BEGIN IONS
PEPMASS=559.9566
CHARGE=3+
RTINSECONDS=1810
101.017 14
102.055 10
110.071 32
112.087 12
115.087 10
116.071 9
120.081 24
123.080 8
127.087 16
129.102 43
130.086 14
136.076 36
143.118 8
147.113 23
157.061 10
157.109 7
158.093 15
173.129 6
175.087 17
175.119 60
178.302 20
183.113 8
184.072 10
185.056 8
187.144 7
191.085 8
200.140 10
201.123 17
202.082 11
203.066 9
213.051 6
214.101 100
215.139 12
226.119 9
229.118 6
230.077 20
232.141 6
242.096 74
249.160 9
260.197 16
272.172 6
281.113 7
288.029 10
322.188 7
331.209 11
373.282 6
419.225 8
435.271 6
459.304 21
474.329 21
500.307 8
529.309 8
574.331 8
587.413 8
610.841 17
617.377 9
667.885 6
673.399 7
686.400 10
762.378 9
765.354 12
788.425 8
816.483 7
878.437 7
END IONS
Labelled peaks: 112.087 -> R-NH3 immonium, 136.076 -> Y immonium, 157.109 -> y1-H2O, 158.093 -> y1-NH3, 175.119 -> y1, 202.082 -> a2, 213.051 -> b2-NH3, 230.077 -> b2, 232.141 -> y2, 331.209 -> y3, 459.304 -> y4, 529.309 -> y9(2+), 574.331 -> y5, 610.841 -> y10(2+), 673.399 -> y6, 788.425 -> y7
Ranking:
1) NDDIYLRDVDKVGR	0.99
PTMs: none; Formula: C71H116N22O25; Calculated monoisotopic mass: 1676.8482 Da; Explained intensity: 26%; Bonds covered: 10 of 13; Neutral mass: 1676.848 Da

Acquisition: The sample under study is from Scylla paramamosain. Digestion protease: trypsin. Data were collected with HCD fragmentation on Orbitrap Fusion Lumos.